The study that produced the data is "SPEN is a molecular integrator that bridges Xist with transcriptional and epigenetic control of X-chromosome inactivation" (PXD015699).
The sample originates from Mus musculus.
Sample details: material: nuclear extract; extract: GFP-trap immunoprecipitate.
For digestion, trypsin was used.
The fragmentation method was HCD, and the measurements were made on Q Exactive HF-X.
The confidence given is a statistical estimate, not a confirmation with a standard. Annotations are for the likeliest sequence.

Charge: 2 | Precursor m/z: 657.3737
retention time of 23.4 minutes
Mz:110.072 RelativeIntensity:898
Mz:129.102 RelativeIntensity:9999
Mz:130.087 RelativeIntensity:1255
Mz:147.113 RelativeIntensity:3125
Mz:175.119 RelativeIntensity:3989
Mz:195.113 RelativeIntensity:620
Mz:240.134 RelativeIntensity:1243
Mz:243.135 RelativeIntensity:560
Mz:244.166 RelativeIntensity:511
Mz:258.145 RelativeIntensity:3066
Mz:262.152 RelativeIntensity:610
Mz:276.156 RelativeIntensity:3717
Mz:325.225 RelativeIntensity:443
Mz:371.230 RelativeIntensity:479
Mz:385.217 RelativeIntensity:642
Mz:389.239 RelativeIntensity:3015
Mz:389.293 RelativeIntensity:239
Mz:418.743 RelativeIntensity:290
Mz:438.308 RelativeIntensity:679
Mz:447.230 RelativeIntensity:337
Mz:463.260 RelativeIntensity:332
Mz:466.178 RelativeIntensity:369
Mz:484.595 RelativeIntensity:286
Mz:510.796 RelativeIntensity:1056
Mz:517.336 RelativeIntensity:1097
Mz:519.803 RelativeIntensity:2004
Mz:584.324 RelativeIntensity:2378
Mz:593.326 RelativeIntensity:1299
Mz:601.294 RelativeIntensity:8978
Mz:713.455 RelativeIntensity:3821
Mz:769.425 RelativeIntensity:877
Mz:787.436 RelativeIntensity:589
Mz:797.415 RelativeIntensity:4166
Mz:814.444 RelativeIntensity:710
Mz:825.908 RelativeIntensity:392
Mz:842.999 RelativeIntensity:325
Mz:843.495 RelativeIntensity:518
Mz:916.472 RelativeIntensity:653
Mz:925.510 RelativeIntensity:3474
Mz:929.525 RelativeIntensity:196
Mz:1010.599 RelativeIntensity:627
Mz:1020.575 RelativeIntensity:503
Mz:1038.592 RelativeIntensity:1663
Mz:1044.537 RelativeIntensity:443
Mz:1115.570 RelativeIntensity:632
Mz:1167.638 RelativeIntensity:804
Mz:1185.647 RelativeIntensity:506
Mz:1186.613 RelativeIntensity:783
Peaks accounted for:
mz,ion
147.113,y1 +K
276.156,y2 +E
389.239,y3 +I
517.336,y4 +K
713.455,y6 +PV
929.525,y8 +TD
385.217,b3 +VER
601.294,b5 +TD
797.415,b7 +PV
925.510,b8 +K
463.260,b8++
1038.592,b9 +I
519.803,b9++
1167.638,b10 +E
584.324,b10++
129.102,y1-H2O
130.087,y1-NH3
258.145,y2-H2O
371.230,y3-H2O
1020.575,b9-H2O
510.796,b9-H2O++
769.425,a7
1010.599,a9
243.135,IE internal
325.225,PVK internal
438.308,PVKI internal
Candidates: {"VERTDPVKIEK": "high, 99%"}
Mods: none
Error: -1.7 ppm
Explained intensity: 78%
From protein: Zinc finger protein 296 (Znf296, E9Q6W4)
Protein positions: 339-349
Species: Mus musculus
Stretches of unproven order: V1-R3, T4-D5, P6-V7